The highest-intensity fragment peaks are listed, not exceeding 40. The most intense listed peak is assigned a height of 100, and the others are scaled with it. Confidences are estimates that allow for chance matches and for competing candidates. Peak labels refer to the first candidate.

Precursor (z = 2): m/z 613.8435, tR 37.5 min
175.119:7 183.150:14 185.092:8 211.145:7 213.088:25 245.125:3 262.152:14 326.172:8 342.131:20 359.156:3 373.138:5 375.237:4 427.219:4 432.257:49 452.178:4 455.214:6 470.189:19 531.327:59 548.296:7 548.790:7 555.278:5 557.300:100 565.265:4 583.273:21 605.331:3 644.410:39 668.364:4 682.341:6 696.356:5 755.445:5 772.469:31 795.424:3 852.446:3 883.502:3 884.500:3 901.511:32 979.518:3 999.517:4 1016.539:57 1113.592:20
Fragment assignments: y1 175.119; a2 183.150; int. PD-CO 185.092; b2 211.145; int. PD 213.088; y2-NH3 245.125; y2 262.152; b3 326.172; int. PDE 342.131; int. DEQ 373.138; y3 375.237; a4 427.219; y4 432.257; b4 455.214; int. PDEQ 470.189; y5 531.327; y10-H2O²⁺ 548.296; y10-NH3²⁺ 548.790; a5 555.278; y10²⁺ 557.300; b5-H2O 565.265; b5 583.273; precursor-NH3²⁺ 605.331; y6 644.410; a6 668.364; int. PDEQIV 682.341; b6 696.356; y7-NH3 755.445; y7 772.469; b7 795.424; b8 852.446; y8-H2O 883.502; y8-H2O M+1 884.500; y8 901.511; y9-NH3 999.517; y9 1016.539; y10 1113.592
What it could be:
- LPDEQIVGISR: 0.99
Mods: none; Chemical formula: C53H91N15O18; Calculated monoisotopic mass: 1225.6667 Da; Bond coverage: 10 of 10; Source protein: Synaptotagmin-12 (SYT12, Q8IV01); Residues: 197-207; Protein's organism: Homo sapiens; Measured neutral mass: 1225.672 Da; Order not shown by the fragments: none

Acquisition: Sample species: Homo sapiens. Frag. method: HCD.